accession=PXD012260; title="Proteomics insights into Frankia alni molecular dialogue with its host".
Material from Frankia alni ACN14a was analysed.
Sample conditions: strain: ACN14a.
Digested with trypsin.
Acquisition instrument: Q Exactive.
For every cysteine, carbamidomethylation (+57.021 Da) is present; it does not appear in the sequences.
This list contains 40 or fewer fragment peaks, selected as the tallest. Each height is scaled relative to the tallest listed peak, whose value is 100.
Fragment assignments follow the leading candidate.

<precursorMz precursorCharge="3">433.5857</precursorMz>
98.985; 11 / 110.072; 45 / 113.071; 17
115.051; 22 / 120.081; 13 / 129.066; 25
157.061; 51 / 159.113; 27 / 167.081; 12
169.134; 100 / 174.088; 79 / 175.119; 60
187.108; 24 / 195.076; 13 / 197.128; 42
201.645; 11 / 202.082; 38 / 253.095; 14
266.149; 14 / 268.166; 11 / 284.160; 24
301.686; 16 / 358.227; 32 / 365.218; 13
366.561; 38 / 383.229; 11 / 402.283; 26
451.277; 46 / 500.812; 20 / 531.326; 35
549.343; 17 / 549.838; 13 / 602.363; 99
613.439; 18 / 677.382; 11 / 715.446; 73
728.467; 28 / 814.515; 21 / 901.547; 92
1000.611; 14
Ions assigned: {"y1": 175.119, "y3": 402.283, "y3++": 201.645, "y4": 531.326, "y5": 602.363, "y5++": 301.686, "y6": 715.446, "y6++": 358.227, "y7": 814.515, "y8": 901.547, "y8++": 451.277, "y9": 1000.611, "y9++": 500.812, "y10++": 549.343, "y10+++": 366.561, "b2": 202.082, "a2": 174.088, "int. VS-CO": 159.113, "int. PV-CO": 169.134, "int. VS": 187.108, "int. PV": 197.128, "int. SPV-H2O": 266.149, "int. SPV": 284.160, "int. PVSV": 383.229}
Sequence: NSPVSVIAEVKR [0.99]
Formula: C56H99N17O18
Theoretical neutral mass: 1297.7354 Da
Mass error: -0.1 ppm
Backbone bonds with an ion: 9 of 11
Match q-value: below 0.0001
Protein match: Indole-3-glycerol phosphate synthase (trpC, Q0RFX9)
Organism: Frankia alni
Order not fixed by the main ion series: N1-S2, V10-K11